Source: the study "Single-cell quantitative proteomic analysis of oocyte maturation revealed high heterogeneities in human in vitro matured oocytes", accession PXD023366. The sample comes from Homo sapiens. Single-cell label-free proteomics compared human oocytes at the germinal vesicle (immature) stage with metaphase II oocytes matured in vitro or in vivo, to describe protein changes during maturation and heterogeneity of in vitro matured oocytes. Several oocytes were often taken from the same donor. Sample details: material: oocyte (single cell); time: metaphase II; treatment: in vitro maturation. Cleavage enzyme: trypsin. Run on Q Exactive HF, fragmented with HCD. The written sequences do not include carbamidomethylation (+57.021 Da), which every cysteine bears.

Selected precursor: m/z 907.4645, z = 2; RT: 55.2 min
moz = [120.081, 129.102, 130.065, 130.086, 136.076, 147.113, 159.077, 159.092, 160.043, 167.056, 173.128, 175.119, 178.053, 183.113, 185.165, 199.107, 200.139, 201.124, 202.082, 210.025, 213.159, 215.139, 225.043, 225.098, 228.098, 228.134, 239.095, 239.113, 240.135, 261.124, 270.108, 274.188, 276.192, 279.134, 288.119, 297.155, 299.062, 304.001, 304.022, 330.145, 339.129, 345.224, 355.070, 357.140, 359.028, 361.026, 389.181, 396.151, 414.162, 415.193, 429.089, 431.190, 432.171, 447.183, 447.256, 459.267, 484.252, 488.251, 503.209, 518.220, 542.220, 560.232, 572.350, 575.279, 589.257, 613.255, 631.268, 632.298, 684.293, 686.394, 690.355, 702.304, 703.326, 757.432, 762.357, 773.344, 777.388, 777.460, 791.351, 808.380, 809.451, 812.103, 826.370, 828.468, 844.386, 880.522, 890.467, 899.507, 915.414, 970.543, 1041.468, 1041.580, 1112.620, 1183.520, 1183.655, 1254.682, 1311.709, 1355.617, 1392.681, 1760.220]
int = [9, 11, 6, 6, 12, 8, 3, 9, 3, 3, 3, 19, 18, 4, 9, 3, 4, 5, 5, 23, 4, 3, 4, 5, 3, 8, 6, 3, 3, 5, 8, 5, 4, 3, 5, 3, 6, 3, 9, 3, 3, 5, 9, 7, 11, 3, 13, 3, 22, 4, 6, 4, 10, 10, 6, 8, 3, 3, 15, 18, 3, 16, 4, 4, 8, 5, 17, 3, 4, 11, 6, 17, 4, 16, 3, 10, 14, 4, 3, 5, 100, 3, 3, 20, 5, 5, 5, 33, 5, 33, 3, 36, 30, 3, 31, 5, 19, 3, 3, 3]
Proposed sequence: [+42.0106]-ASSSGAGAAAAAAAANLNAVR - 99%
Mods: acetylation on the N-terminus | Elemental formula: C73H124N26O28 | Theoretical neutral mass: 1812.9078 Da | Error: +3.6 ppm | Cleavages seen: 17 of 20 | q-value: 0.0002 | Source protein: Mitotic-spindle organizing protein 1 (MZT1, Q08AG7) | Location: 2-22 | Measured neutral mass: 1812.914 Da | Residues the ladder does not order: A1-S3, S4-G5
Interpreted peaks: 175.12 -> y1; 274.19 -> y2; 345.22 -> y3; 459.27 -> y4; 572.35 -> y5; 686.39 -> y6; 757.43 -> y7; 828.47 -> y8; 899.51 -> y9; 970.54 -> y10; 1041.58 -> y11; 1112.62 -> y12; 1183.66 -> y13; 1254.68 -> y14; 1311.71 -> y15; 288.12 -> b3; 432.17 -> b5; 503.21 -> b6; 560.23 -> b7; 631.27 -> b8; 702.30 -> b9; 773.34 -> b10; 844.39 -> b11; 915.41 -> b12; 270.11 -> b3-H2O; 357.14 -> b4-H2O; 414.16 -> b5-H2O; 542.22 -> b7-H2O; 613.26 -> b8-H2O; 684.29 -> b9-H2O; 826.37 -> b11-H2O; 200.14 -> int NL-CO; 228.13 -> int NL